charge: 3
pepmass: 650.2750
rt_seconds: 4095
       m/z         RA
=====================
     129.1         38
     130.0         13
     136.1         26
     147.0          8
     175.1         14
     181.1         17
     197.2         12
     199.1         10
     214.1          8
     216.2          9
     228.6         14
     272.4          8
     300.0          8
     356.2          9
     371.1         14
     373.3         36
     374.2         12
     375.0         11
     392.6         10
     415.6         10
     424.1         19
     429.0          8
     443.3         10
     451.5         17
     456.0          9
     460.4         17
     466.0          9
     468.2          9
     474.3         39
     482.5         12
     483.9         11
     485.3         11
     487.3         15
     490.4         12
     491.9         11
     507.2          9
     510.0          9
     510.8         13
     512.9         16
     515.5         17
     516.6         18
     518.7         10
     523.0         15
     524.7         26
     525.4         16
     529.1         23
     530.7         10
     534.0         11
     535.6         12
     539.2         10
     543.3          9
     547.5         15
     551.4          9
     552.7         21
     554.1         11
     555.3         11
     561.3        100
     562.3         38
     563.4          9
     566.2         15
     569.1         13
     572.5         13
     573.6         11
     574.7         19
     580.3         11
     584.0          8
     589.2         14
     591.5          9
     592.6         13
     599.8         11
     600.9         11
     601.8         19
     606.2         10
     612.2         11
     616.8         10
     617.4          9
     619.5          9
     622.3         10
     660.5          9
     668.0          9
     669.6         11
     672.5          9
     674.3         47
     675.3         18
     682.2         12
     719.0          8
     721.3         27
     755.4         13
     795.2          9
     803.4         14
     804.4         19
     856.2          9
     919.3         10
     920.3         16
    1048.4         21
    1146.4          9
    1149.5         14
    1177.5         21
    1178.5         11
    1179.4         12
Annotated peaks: 175.1: y_1; 373.3: y_3; 474.3: y_4; 561.3: y_5; 674.3: y_6; 803.4: y_7; 672.5: y_11 2+; 214.1: b_2; 606.2: b_5; 721.3: b_6; 1146.4: b_9; 356.2: y_3-NH3; 543.3: y_5-H2O; 919.3: b_8-H3PO4; 460.4: b_8-H3PO4 2+; 1048.4: b_9-H3PO4; 524.7: b_9-H3PO4 2+ or y_9 2+; 589.2: b_5-NH3 or b_10-H3PO4 2+; 136.1: imm. Y; 374.2: y_3 M+1; 562.3: y_5 M+1; 675.3: y_6 M+1
Leading candidate: GRYDNDT(ph)DEEISTPTR - 0.99
PTMs: phosphorylation on T7 | Theoretical neutral mass: 1947.7847 Da | Mass error: +9.4 ppm | Bonds covered: 9 of 15 | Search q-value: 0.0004 | Species: Saccharomyces cerevisiae | Precursor neutral mass: 1947.803 Da | Residues the ladder does not order: G1-R2, Y3-N5, T7-E9, P14-T15

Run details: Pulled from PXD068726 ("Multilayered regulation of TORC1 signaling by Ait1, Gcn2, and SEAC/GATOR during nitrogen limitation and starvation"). organism=Saccharomyces cerevisiae. For digestion, trypsin was used. Measurements were performed with Orbitrap Fusion Lumos as the instrument. Expect fragment mass errors of up to 0.5 m/z.